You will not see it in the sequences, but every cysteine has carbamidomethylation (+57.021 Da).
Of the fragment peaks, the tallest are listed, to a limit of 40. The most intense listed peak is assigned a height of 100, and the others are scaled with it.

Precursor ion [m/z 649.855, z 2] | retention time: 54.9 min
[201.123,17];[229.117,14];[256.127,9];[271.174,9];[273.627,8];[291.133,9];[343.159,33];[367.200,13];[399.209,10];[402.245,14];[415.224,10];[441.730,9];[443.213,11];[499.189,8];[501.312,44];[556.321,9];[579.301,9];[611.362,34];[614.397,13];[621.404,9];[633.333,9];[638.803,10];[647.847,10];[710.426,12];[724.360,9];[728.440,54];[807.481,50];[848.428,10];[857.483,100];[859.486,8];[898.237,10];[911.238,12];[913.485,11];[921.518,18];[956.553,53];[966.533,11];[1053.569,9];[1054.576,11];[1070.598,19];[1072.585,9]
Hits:
#1 DINVENLVNLR | 99%
Modified residues: none; Calculated mass: 1297.6990 Da; Share of listed intensity explained: 54%; Backbone bonds with an ion: 7 of 10; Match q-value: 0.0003; Protein match: Protein TIC110, chloroplastic (AN1_LOCUS753, A0A654E9F5); Residues: 315-325; Precursor neutral mass: 1297.695 Da
Marked peaks: {"a2": 201.123, "b2": 229.117, "y2-NH3": 271.174, "b3": 343.159, "y3": 402.245, "y4": 501.312, "y5": 614.397, "y6": 728.440, "y7": 857.483, "y8": 956.553, "y9-NH3": 1053.569, "y9-NH3 iso1": 1054.576, "y9": 1070.598}

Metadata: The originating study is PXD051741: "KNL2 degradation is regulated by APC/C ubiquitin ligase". The sample was taken from Arabidopsis thaliana. Sample details: extract: IgG bead affinity purification, in-gel tryptic digest. The peptides come from proteins digested with trypsin. The mass spectrometer used for acquisition was maXis.